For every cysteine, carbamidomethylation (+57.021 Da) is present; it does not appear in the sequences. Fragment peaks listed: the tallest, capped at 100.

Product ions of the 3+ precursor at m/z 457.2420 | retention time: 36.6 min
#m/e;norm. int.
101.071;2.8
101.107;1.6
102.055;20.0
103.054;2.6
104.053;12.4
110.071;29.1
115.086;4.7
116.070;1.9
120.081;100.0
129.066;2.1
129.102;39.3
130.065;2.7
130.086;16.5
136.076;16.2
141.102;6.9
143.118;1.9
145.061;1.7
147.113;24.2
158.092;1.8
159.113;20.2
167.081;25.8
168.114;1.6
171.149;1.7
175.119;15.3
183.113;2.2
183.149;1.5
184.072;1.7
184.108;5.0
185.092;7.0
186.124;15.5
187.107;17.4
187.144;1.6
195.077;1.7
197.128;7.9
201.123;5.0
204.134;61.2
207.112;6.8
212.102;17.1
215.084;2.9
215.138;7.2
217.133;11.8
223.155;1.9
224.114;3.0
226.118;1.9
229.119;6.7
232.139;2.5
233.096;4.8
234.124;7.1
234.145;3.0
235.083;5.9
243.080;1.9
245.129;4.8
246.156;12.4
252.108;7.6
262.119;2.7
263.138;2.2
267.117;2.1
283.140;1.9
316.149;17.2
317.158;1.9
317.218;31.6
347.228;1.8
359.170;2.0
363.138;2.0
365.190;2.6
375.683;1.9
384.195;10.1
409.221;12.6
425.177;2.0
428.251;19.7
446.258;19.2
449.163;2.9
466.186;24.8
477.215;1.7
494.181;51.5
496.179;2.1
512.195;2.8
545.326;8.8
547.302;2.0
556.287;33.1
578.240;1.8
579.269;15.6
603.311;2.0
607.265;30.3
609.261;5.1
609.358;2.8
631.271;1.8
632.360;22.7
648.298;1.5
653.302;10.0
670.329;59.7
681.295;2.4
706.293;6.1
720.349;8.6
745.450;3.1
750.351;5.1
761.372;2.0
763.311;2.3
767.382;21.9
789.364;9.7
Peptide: EMNHILSVEIGK
Match confidence: confident
PTMs: none | Formula: C59H100N16O19S | Monoisotopic mass: 1368.7071 Da | Precursor mass error: -2.2 ppm | Matched intensity: 45%
Peak assignments: K immonium (101.107); a1 (102.055); M immonium (104.053); H immonium (110.071); y1-H2O (129.102); y1-NH3 (130.086); y1 (147.113); y3 2+ (159.113); y2-H2O (186.124); y2-NH3 (187.107); y2 (204.134); a2 (233.096); b2-H2O (243.080); int(SVE) (316.149); y3 (317.218); int(NHI) (365.190); y4-H2O (428.251); y4 (446.258); b4-H2O (494.181); b4 (512.195); y5 (545.326); b11-H2O 2+ (603.311); b5-H2O (607.265); y6 (632.360); b6-H2O (720.349); y7 (745.450)

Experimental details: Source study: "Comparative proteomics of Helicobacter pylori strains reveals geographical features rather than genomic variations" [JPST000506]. The protease here was trypsin.